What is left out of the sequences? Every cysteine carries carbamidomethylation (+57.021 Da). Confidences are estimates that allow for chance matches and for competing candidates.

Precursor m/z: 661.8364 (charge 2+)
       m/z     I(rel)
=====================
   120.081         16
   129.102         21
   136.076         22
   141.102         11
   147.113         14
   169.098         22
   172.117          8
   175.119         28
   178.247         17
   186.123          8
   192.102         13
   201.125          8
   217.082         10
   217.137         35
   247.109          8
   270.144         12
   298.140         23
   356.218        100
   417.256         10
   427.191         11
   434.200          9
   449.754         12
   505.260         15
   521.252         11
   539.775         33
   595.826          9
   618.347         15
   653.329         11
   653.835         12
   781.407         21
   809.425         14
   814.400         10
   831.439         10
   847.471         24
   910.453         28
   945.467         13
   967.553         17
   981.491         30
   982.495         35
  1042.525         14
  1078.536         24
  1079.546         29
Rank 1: MIPAEYITEGAK
Estimated confidence: 99%
PTMs: none
Chemical formula: C59H95N13O19S
Precursor error: -0.4 ppm
Backbone bonds with an ion: 7 of 11
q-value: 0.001
Protein: Transthyretin-like family protein (ttr-14, Q22192)
Protein's organism: Caenorhabditis elegans
Matched peaks: 129.10 y1-H2O, 136.08 immonium Y, 147.11 y1, 201.13 y2-NH3, 217.14 a2, 298.14 internal PAE, 505.26 y5, 539.78 y10^2, 618.35 y6, 653.33 prec-NH3^2, 653.84 prec-NH3^2 isotope, 781.41 y7, 910.45 y8, 981.49 y9, 982.50 y9 isotope, 1078.54 y10, 1079.55 y10 isotope

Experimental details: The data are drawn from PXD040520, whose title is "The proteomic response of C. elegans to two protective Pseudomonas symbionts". Sample species: Caenorhabditis elegans. Conditions of this sample: material: whole body; genotype: wild type; treatment: Pseudomonas lurida MYb11; time: 12 h post L4 (young adult); medium: peptone-free medium plates. The protease used was trypsin. Peptides were fragmented with HCD and the spectra were recorded on Orbitrap Fusion Lumos.